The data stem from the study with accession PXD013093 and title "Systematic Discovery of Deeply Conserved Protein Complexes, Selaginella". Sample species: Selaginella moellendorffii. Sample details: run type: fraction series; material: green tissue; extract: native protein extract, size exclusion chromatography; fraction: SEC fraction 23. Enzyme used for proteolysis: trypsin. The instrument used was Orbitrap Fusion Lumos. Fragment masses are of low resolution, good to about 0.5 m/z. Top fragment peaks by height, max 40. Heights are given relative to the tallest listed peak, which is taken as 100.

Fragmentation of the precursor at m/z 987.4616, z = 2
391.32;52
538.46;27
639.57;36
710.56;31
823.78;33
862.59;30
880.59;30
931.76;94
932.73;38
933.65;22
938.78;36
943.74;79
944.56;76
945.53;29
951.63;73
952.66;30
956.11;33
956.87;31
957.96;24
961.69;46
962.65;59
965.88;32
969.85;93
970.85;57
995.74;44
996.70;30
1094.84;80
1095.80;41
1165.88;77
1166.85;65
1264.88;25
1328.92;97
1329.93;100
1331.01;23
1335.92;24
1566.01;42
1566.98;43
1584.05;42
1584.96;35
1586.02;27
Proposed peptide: TSNEDVYAVGDIATFPM[+15.9949]K
Reliability: secure
Could also be: n/a
PTMs: oxidation on M17
Molecular formula: C86H132N20O31S
Precursor error: -0.1 ppm
Cleavages seen: 10 of 17
Taxon: Selaginella moellendorffii
Neutral mass: 1972.909 Da
Residues the ladder does not order: T1-V6, P16-K18
Fragment matches:
y3: 391.32
y4: 538.46
y5: 639.57
y6: 710.56
y7: 823.78
y8: 938.78
y9: 995.74
y10: 1094.84
y11: 1165.88
y12: 1328.92
b8: 880.59
b12: 1264.88
b13: 1335.92
b15: 1584.05
b8-18: 862.59
b9-18: 961.69
b9-17: 962.65
b15-18: 1566.01
y9 iso1: 996.70
y10 iso1: 1095.80
y11 iso1: 1166.85
y12 iso1: 1329.93
b15-18 iso1: 1566.98
b15 iso1: 1584.96